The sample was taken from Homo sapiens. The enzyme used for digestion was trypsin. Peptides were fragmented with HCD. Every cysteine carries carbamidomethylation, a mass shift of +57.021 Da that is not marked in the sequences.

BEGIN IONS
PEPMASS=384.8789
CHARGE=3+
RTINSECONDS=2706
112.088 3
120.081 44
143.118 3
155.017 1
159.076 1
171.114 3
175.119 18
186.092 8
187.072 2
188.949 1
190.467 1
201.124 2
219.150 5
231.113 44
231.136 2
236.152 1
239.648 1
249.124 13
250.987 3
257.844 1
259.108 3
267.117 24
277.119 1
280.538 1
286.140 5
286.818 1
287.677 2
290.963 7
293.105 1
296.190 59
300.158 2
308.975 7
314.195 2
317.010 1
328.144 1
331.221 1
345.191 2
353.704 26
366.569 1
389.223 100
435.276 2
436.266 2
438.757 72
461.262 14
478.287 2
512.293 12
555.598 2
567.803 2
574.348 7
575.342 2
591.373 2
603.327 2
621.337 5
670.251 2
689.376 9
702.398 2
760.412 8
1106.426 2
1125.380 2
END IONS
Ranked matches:
#1 EFVADIFRR (confidence 99%)
PTMs: none
Monoisotopic mass: 1151.6087 Da
Mass error: +5.3 ppm
Bond coverage: 8 of 8
From protein: DDB1- and CUL4-associated factor 15 (DCAF15, Q66K64)
Organism: Homo sapiens
Peaks accounted for: {"112.088": "immonium R-NH3", "120.081": "immonium F", "143.118": "int(VA-CO)", "159.076": "int(AD-CO)", "171.114": "int(VA)", "175.119": "y1+", "187.072": "int(AD)", "231.136": "y3-NH3++", "239.648": "y3++", "249.124": "a2+", "259.108": "b2-H2O+", "277.119": "b2+", "286.140": "int(VAD)", "287.677": "y4-NH3++", "296.190": "y4++", "300.158": "int(ADI)", "314.195": "y2-NH3+", "331.221": "y2+", "345.191": "y5-NH3++", "353.704": "y5++", "389.223": "y6++", "438.757": "y7++", "461.262": "y3-NH3+", "478.287": "y3+", "512.293": "y8++", "574.348": "y4-NH3+", "591.373": "y4+", "689.376": "y5-NH3+", "760.412": "y6-NH3+"}